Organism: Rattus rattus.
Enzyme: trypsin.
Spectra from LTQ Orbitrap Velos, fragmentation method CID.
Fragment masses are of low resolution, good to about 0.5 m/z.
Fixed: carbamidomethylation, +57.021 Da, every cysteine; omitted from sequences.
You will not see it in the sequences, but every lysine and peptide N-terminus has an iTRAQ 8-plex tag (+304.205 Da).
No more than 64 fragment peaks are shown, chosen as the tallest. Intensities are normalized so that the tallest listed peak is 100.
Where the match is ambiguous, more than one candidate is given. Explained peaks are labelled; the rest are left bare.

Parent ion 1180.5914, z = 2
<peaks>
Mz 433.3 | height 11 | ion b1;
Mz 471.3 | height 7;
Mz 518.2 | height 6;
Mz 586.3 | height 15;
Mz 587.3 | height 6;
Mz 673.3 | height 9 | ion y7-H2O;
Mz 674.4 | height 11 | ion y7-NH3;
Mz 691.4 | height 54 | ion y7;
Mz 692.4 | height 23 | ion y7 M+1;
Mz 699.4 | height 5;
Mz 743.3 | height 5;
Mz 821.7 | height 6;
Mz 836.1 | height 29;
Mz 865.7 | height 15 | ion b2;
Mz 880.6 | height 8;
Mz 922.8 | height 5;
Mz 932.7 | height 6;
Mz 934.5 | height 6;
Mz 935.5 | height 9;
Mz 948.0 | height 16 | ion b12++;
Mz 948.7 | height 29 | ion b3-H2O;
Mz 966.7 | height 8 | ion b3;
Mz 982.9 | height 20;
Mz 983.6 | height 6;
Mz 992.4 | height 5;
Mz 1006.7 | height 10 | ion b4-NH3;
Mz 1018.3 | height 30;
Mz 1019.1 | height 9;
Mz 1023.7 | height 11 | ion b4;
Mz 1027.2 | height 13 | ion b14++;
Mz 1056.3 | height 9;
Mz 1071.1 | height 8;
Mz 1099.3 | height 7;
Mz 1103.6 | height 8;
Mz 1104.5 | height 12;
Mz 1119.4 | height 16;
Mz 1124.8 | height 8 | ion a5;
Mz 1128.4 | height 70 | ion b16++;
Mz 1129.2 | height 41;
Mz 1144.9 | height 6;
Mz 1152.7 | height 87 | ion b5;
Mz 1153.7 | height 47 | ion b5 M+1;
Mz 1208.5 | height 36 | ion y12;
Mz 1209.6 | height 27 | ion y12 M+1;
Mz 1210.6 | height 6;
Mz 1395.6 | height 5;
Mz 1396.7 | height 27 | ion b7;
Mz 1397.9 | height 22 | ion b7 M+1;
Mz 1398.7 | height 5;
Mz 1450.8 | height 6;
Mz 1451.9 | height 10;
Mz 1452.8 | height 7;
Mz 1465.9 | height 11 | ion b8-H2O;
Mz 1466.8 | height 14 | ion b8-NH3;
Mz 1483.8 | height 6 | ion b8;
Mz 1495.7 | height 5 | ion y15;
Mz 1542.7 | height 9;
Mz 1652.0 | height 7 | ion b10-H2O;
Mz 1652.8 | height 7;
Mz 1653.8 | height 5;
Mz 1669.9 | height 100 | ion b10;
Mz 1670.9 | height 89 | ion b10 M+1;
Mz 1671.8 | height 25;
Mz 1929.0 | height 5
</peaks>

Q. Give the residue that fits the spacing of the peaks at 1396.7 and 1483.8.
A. Observed 87.1, residue mass 87.0, matched to serine (S).

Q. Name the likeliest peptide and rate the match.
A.
* QKTGEPFSGEPQSASDS 0.99